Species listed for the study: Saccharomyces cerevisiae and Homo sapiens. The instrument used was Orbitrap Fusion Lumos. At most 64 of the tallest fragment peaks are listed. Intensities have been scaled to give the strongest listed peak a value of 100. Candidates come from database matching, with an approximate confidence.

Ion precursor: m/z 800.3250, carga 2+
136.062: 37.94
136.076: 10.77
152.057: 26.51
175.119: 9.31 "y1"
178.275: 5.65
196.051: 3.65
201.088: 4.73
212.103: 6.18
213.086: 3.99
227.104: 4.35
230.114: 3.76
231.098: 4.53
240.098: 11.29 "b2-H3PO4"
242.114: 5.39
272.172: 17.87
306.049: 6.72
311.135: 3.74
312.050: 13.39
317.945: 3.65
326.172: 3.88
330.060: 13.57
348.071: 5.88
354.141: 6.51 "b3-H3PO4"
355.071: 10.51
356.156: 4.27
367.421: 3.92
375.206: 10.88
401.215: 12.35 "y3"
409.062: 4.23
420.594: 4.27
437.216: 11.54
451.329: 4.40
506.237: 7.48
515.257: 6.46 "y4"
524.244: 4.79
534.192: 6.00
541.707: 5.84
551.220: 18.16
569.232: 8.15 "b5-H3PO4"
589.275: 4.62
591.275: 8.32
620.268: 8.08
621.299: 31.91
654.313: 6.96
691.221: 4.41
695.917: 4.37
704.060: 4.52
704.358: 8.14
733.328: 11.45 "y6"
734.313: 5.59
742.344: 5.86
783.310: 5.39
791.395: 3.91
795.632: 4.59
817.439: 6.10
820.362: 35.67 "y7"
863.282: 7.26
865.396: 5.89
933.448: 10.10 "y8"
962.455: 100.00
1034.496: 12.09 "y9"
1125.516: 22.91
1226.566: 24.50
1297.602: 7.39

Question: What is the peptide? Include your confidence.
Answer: (+42.01)-S(+79.97)QNNTISSMNPER (almost certain, 98%)

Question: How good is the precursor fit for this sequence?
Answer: Computed m/z 800.3271, giving -2.6 ppm error.

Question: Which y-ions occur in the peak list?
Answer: y1, y3, y4, y6, y7, y8 and y9.